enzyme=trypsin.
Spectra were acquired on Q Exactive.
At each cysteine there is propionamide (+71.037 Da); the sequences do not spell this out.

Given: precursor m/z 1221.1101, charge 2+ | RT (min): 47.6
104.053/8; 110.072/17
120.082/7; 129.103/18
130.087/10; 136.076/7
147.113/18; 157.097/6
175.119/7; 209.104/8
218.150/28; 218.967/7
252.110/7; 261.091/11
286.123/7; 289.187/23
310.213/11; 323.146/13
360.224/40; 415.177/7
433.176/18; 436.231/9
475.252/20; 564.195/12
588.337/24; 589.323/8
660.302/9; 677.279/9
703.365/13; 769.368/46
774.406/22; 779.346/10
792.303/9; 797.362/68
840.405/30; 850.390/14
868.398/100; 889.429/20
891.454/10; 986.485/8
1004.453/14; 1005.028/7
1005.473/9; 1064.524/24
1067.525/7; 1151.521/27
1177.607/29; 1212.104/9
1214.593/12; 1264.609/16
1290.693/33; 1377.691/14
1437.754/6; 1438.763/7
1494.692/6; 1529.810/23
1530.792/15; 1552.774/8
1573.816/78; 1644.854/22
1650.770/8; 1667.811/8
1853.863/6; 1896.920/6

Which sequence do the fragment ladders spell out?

The neutral mass calculated from the precursor m/z 1221.1101 and charge 2+ is 2440.206 Da.

Starting from water plus a proton (19.018), the y series reads from the C-terminus:
y1 147.113: +128.095 = K
y2 218.150: +71.037 = A
y3 289.187: +71.037 = A
y4 360.224: +71.037 = A
y5 475.252: +115.028 = D
y6 588.337: +113.085 = L/I
y7 703.365: +115.028 = D
y8 774.406: +71.041 = A
y9 889.429: +115.023 = D
y10 1004.453: +115.024 = D
y11 1151.521: +147.068 = F
y12 1264.609: +113.088 = L/I
y13 1377.691: +113.082 = L/I
y15 1573.816: +196.125 = a gap (could be P + V, in either order)
y16 1644.854: +71.038 = A
From the final y ion to the full peptide (MH+): 796.36 = residues not identified by this step

b ions, from the N-terminus, starting at a proton (1.007):
b? 433.176: +432.169 = residues not identified by this step
b? 660.302: +227.126 = a gap (could be A + R, or L/I + N, or Q + V, in either order)
b? 797.362: +137.060 = H
b? 868.398: +71.036 = A
b? 1064.524: +196.126 = a gap (could be P + V, in either order)
b? 1177.607: +113.083 = L/I
b? 1290.693: +113.086 = L/I
b? 1437.754: +147.061 = F
b? 1552.774: +115.020 = D
b? 1667.811: +115.037 = D
b? 1853.863: +186.052 = a gap (could be A + D, or E + G, in either order)

So far the sequence reads [432.169][227.126]HA[196.126]LLFDDADLDAAAK, with masses in place of the unread parts. L is written for L/I.

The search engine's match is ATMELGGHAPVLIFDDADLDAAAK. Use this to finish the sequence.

ATME weighs 432.168, for the gap of 432.169.
LGG weighs 227.127, for the gap of 227.126.
PV weighs 196.121, for the gap of 196.126.
The peptide's calculated mass is 2440.194 Da.

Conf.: 99%
Interpreted peaks: imm(M) = 104.05, imm(H) = 110.07, imm(F) = 120.08, y(1)-H2O = 129.10, y(1)-NH3 = 130.09, y(1) = 147.11, internal-HA = 209.10, y(2) = 218.15, internal-GGH = 252.11, internal-ME = 261.09, b(3)-H2O = 286.12, y(3) = 289.19, internal-PVL = 310.21, internal-GGHA = 323.15, y(4) = 360.22, b(4) = 433.18, y(5) = 475.25, y(6) = 588.34, b(7) = 660.30, y(7) = 703.37, a(8) = 769.37, y(8) = 774.41, b(8)-H2O = 779.35, b(8) = 797.36, a(9) = 840.41, b(9)-H2O = 850.39, b(9) = 868.40, y(9) = 889.43, y(17) 2+ = 891.45, y(10) = 1004.45, y(20) 2+ = 1005.03, b(11) = 1064.52, y(11) = 1151.52, b(12) = 1177.61, precursor-H2O 2+ = 1212.10, y(12) = 1264.61, b(13) = 1290.69, y(13) = 1377.69, b(14) = 1437.75, b(14) isotope = 1438.76, b(15) = 1552.77, y(15) = 1573.82, y(16) = 1644.85, b(16) = 1667.81, b(18) = 1853.86